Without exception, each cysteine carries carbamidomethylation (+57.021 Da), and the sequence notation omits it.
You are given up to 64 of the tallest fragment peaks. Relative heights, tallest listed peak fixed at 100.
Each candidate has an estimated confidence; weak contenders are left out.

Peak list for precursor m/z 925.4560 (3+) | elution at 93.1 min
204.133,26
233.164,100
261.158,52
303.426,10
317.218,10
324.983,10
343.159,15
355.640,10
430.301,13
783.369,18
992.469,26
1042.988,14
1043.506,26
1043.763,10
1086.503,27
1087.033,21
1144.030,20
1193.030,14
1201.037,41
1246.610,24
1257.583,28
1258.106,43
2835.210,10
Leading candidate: FILNDSTSTESGYISNENRTDLIGK [high, 90%]
Modified residues: none
Formula: C118H188N32O45
Calculated mass: 2773.3406 Da
Matched intensity: 70%
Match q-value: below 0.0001
Taxon: Bacillus atrophaeus
Measured neutral mass: 2773.346 Da
Stretches of unproven order: F1-I2, S8-I14, S15-D21, G24-K25
Fragment annotation:
  204.133 y2
  233.164 a2
  261.158 b2
  317.218 y3
  343.159 int(LND)
  430.301 y4
  992.469 y18^2+
  1042.988 y19^2+
  1086.503 y20^2+
  1144.030 y21^2+
  1201.037 y22^2+
  1246.610 y11
  1257.583 y23^2+

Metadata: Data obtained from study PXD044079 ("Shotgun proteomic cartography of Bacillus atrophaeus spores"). Organism of origin: Bacillus atrophaeus ATCC 9372. Digest: trypsin. Tandem mass spectra were obtained on Q Exactive HF.